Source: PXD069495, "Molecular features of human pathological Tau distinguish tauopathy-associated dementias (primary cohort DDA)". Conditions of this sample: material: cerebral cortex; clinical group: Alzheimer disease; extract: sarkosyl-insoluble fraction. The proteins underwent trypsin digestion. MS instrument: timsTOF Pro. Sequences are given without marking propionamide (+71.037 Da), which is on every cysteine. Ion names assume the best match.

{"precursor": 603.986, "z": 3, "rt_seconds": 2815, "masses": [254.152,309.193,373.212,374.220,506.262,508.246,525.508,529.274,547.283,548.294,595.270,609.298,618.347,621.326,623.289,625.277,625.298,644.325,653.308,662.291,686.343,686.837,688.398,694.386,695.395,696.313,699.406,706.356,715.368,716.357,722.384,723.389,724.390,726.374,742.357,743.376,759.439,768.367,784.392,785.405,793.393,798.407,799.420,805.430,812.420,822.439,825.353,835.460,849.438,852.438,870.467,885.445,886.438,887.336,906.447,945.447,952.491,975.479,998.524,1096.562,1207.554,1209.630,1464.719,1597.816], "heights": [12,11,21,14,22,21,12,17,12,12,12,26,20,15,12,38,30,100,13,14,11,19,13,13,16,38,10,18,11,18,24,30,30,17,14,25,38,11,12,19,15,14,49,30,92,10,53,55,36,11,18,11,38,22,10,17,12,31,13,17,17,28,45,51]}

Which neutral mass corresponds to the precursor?
Subtract 1.00728 from the m/z and multiply the result by 3: 1808.936 Da.

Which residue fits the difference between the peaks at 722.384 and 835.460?
It works out to 113.076, which fits leucine or isoleucine (L/I) (residue mass 113.084).

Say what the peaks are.
644.325: y6
812.420: y8
835.460: b7
1464.719: y13-H2O
975.479: y9
722.384: b6
373.212: y3
798.407: y14++
998.524: b8
694.386: a6
547.283: y5
548.294: b9++
715.368: y7

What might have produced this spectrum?
LTIQEHLYPAPSSPEK (firm, 99%)

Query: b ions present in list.
b6, b7, b8 and b9.